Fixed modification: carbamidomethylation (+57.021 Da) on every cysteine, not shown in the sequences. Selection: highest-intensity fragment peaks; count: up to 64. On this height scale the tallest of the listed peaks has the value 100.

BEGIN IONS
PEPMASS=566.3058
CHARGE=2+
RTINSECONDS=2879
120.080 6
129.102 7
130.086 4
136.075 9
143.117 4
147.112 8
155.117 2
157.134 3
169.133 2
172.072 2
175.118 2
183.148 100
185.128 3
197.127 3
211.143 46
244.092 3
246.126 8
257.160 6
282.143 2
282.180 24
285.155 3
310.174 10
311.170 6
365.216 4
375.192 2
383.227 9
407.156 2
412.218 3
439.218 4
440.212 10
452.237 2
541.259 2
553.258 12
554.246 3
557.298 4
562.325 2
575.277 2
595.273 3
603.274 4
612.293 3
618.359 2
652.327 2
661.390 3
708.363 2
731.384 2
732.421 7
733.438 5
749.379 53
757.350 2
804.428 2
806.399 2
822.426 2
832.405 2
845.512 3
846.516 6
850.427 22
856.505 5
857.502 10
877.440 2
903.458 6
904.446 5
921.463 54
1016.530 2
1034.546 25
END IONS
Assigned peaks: a2 (183.148) | y8 (921.463) | y6 (749.379) | b2 (211.143) | y9 (1034.546) | b3 (282.180) | y7 (850.427) | y4 (553.258) | internal PVNE (440.212) | y2 (310.174) | immonium Y (136.075) | b4 (383.227) | y1 (147.112) | y1-H2O (129.102) | y8-H2O (903.458) | internal PVN (311.170) | b4-H2O (365.216) | y3 (439.218) | y1-NH3 (130.086) | internal PVNEY (603.274) | parent-H2O²⁺ (557.298) | internal LA-CO (157.134) | internal LA (185.128) | internal NE (244.092) | internal PV (197.127) | internal TPVN (412.218) | y6²⁺ (375.192) | y9-H2O (1016.530) | internal PV-CO (169.133) | y5 (652.327) | b8 (822.426) | internal NEY (407.156) | b8-H2O (804.428)
Peptide: PLATPVNEYK (confidence 99%)
Modified residues: none
Molecular formula: C52H82N12O16
Mass error: -0.1 ppm
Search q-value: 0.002
From protein: Guanyl-specific ribonuclease pgl-3 (pgl-3, G5EBV6)
Species: Caenorhabditis elegans

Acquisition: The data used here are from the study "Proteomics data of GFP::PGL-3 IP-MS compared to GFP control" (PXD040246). Sample source (organism): Caenorhabditis elegans. The sample: material: embryos; treatment: heat stress (26 °C); extract: GFP-Trap immunoprecipitation. The proteins underwent trypsin digestion. Which instrument and fragmentation? Orbitrap Exploris 480 and HCD.